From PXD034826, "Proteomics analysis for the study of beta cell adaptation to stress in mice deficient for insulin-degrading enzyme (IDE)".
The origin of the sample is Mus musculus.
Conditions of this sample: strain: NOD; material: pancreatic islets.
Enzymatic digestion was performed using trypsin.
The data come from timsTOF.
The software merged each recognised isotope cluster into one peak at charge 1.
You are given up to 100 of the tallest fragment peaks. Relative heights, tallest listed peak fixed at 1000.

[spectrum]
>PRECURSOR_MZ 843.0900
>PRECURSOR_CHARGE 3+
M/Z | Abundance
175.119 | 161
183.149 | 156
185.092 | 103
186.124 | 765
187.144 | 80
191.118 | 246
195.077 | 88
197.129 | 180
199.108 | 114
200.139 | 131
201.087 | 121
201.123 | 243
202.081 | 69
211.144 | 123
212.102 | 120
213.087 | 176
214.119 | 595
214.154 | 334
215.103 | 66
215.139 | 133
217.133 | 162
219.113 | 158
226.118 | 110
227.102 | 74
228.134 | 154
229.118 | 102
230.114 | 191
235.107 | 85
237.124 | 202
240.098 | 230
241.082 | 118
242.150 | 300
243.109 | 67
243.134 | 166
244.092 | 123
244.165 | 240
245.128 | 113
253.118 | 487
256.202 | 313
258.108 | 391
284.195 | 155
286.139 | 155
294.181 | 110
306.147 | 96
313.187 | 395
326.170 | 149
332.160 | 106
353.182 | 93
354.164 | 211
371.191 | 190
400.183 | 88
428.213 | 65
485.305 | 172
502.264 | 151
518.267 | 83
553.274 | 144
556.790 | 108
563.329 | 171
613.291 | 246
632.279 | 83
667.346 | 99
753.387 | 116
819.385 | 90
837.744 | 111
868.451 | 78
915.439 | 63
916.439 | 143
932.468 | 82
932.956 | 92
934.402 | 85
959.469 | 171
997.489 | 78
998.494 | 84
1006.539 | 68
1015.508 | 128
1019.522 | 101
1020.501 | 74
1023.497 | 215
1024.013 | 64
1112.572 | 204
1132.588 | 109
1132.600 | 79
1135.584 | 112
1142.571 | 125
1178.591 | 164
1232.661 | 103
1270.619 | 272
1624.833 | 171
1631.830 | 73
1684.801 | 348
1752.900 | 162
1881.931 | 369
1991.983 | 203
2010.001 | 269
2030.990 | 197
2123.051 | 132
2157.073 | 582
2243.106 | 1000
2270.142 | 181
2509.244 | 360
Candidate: QEIFQEQLAAVPEFQGLGPLFK with a calcium ion in place of two protons (+37.947 Da) (unlocalised) (25%)
Fragment assignments:
* 228.134 = int(GLG)
* 230.114 = a2
* 240.098 = b2-H2O
* 241.082 = b2-NH3
* 242.150 = int(AAV)
* 258.108 = b2
* 294.181 = y2
* 313.187 = int(QLA)
* 353.182 = b3-H2O
* 354.164 = b3-NH3
* 371.191 = b3
* 518.267 = b4
* 868.451 = y16-NH3++
* 932.468 = y17-H2O++
* 932.956 = y17-NH3++
* 998.494 = b8-H2O
* 1135.584 = y20++
* 1270.619 = y11
* 1624.833 = y15
* 1752.900 = y16
* 1881.931 = y17
* 1991.983 = y18-H2O
* 2010.001 = y18
* 2157.073 = y19
* 2270.142 = y20